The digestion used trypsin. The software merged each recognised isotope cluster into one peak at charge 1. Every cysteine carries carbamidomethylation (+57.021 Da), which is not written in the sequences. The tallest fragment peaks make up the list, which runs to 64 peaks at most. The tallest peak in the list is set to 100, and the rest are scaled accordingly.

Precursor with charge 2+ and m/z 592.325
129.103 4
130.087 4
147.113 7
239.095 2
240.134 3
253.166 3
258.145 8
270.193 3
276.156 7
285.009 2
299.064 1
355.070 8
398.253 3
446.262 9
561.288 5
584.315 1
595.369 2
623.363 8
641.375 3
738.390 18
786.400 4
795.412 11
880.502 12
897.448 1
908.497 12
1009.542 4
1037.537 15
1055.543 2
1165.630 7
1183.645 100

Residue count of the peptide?
Peptide length = 10 residues.

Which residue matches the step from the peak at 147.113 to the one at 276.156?
Measured gap 129.043 versus residue mass 129.043: a match to glutamate (E).

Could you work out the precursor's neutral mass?
1182.635 Da, from (m/z − 1.00728) × 2.

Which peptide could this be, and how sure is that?
LRQPQN[+0.9840]GIEK
ID confidence: 0.99

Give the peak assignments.
129.103 -> y1-H2O | 130.087 -> y1-NH3 | 147.113 -> y1 | 253.166 -> b2-NH3 | 258.145 -> y2-H2O | 270.193 -> b2 | 276.156 -> y2 | 398.253 -> b3 | 446.262 -> y4 | 561.288 -> y5 | 595.369 -> a5 | 623.363 -> b5 | 738.390 -> b6 | 786.400 -> y7 | 795.412 -> b7 | 880.502 -> a8 | 908.497 -> b8 | 1009.542 -> a9 | 1037.537 -> b9 | 1183.645 -> p